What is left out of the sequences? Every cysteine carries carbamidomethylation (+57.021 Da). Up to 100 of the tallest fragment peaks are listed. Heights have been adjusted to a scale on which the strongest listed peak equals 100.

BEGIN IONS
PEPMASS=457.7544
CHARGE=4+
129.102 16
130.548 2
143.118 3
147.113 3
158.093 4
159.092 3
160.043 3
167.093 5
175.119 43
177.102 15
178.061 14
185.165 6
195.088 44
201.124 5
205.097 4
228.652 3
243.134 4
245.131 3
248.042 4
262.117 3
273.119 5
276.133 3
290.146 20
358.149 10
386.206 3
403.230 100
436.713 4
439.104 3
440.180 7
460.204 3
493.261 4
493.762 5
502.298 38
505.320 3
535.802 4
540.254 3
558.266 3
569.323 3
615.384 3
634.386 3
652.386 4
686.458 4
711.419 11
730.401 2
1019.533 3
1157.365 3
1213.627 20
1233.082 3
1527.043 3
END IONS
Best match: GHYTVGKEIIDLVLDR
Match probability: 50%
Close rivals: GHYTVGKELIDLVLDR, probability 50%
Mass alone cannot separate the I and L versions.
Peak annotations (first sequence):
158.09	y1-NH3
167.09	a2
175.12	y1
195.09	b2
201.12	internal TV
243.13	internal EI
273.12	y2-NH3
290.15	y2
358.15	b3
386.21	y3-NH3
403.23	y3
436.71	b8++
493.26	b9++
493.76	b9++ iso1
502.30	y4
540.25	b5-H2O
558.27	b5
615.38	y5
730.40	y6
1213.63	b11

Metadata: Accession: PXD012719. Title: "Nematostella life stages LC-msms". The origin of the sample is Nematostella vectensis. Digestion was done with trypsin. Analysis was carried out on Q Exactive. Fragment peaks have been charge-reduced to 1+ wherever their charge could be determined.